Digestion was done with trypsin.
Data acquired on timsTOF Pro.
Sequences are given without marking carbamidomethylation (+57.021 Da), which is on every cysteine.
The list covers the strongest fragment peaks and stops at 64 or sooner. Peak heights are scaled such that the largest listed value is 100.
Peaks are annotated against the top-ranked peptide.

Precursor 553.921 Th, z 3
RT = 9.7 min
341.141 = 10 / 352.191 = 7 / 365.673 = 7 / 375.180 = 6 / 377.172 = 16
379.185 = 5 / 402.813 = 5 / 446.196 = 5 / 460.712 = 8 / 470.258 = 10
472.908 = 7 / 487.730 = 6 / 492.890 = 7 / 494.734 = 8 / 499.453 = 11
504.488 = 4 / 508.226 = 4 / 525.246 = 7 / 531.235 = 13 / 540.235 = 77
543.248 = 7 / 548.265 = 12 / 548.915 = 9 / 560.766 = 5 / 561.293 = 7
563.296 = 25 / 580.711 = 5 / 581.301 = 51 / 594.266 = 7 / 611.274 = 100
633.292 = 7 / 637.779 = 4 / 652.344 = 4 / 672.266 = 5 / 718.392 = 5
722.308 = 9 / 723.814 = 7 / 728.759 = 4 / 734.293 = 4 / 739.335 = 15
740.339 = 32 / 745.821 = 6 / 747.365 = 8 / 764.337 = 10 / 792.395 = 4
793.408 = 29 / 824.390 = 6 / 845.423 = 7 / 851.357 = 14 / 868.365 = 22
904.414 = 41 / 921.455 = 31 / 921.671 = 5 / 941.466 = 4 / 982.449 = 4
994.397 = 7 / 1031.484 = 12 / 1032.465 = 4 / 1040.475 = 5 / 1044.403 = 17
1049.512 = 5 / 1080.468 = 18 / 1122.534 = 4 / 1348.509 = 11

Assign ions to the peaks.
377.172 = y3; 540.235 = y4; 611.274 = y5; 739.335 = y6; 868.365 = y7; 352.191 = b3; 581.301 = b5; 792.395 = b7; 921.455 = b8; 1049.512 = b9; 525.246 = b9²⁺; 560.766 = b10²⁺; 722.308 = y6-NH3; 851.357 = y7-NH3; 531.235 = y9-H2O²⁺; 563.296 = b5-H2O; 904.414 = b8-NH3; 1031.484 = b9-H2O; 1032.465 = b9-NH3; 633.292 = b11-H2O²⁺; 341.141 = internal PNE

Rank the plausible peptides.
#1 TIHTQPNEQAYSDR	very high, 99%

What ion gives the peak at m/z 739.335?
It is y6 at m/z 739.335: the last 6 residues (QAYSDR), charge 1+.

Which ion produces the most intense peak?
What appears at m/z 611.274 is y5, namely the last 5 residues (AYSDR), charge 1+.